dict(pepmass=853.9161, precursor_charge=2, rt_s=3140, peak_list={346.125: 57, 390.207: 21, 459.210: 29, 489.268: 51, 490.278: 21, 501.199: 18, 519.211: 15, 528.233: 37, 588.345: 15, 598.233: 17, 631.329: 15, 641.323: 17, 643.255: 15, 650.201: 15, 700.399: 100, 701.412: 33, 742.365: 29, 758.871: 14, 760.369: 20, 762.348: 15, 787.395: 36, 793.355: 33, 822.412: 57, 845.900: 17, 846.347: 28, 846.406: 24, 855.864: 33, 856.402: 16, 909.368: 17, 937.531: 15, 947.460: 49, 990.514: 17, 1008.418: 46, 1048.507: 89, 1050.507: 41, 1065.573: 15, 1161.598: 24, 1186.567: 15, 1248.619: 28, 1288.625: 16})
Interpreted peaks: 489.268 y4, 588.345 y5, 947.460 y8, 1048.507 y9, 1161.598 y10, 1248.619 y11, 346.125 b3, 459.210 b4, 760.369 b7, 528.233 b5-H2O, 641.323 b6-H2O, 742.365 b7-H2O, 856.402 b8-H2O
Match: TDELSLTNC(pam)AVVNEK
Estimated probability: 99%
Close rivals: -
Mods: propionamide on C9
Molecular formula: C70H119N19O28S
Explained intensity: 39%
Backbone bonds with an ion: 7 of 14
Species: Homo sapiens
Residues whose order the peaks leave open: T1-E3, N8-A10, V12-K15

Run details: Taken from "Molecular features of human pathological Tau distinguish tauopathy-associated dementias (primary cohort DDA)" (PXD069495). The sample is from Homo sapiens. Protease for the digest: trypsin. Recorded on timsTOF Pro.